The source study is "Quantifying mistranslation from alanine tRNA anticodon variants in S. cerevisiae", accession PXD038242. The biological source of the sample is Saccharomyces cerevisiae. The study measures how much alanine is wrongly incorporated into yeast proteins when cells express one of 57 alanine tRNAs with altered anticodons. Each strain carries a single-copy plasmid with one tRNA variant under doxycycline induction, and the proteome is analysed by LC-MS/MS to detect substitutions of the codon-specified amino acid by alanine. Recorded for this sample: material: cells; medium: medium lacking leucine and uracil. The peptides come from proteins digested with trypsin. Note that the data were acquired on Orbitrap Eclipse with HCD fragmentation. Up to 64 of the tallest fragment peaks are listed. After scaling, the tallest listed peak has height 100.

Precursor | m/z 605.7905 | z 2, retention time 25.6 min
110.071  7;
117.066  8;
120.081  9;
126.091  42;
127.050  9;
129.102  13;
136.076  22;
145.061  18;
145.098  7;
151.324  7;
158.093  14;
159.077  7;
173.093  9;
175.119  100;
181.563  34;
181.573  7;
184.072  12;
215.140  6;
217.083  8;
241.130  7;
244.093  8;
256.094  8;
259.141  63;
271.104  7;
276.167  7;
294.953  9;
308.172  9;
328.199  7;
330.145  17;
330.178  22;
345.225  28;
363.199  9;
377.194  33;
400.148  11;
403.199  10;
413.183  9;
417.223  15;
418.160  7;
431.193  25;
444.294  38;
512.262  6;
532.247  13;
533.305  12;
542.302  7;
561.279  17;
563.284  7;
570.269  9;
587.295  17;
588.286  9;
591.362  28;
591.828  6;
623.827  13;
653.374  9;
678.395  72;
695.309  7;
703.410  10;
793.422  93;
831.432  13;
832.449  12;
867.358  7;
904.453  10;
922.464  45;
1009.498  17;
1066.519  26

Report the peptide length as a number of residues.
Length: 11 residues.

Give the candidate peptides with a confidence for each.
GSGSEDSFVK[+42.0106]R (99%)

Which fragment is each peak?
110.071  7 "?";
117.066  8 "a2";
120.081  9 "imm. F";
126.091  42 "imm. K(ac)-NH3";
127.050  9 "b2-H2O";
129.102  13 "?";
136.076  22 "?";
145.061  18 "b2";
145.098  7 "?";
151.324  7 "?";
158.093  14 "y1-NH3";
159.077  7 "?";
173.093  9 "?";
175.119  100 "y1";
181.563  34 "?";
181.573  7 "?";
184.072  12 "b3-H2O";
215.140  6 "?";
217.083  8 "internal SE";
241.130  7 "?";
244.093  8 "?";
256.094  8 "?";
259.141  63 "?";
271.104  7 "b4-H2O";
276.167  7 "?";
294.953  9 "?";
308.172  9 "?";
328.199  7 "y2-NH3";
330.145  17 "?";
330.178  22 "?";
345.225  28 "y2";
363.199  9 "?";
377.194  33 "?";
400.148  11 "b5-H2O";
403.199  10 "?";
413.183  9 "?";
417.223  15 "?";
418.160  7 "b5";
431.193  25 "?";
444.294  38 "y3";
512.262  6 "?";
532.247  13 "?";
533.305  12 "?";
542.302  7 "?";
561.279  17 "?";
563.284  7 "?";
570.269  9 "?";
587.295  17 "?";
588.286  9 "?";
591.362  28 "y4";
591.828  6 "?";
623.827  13 "?";
653.374  9 "?";
678.395  72 "y5";
695.309  7 "?";
703.410  10 "?";
793.422  93 "y6";
831.432  13 "?";
832.449  12 "?";
867.358  7 "?";
904.453  10 "y7-H2O";
922.464  45 "y7";
1009.498  17 "y8";
1066.519  26 "y9"

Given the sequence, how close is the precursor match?
Theoretical m/z = 605.7886, thus error = +3.2 ppm.

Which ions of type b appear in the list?
b2 and b5.

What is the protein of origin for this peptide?
F(1)-ATPase inhibitor IF(1), mitochondrial (INH1, P01097), residues 32 to 42.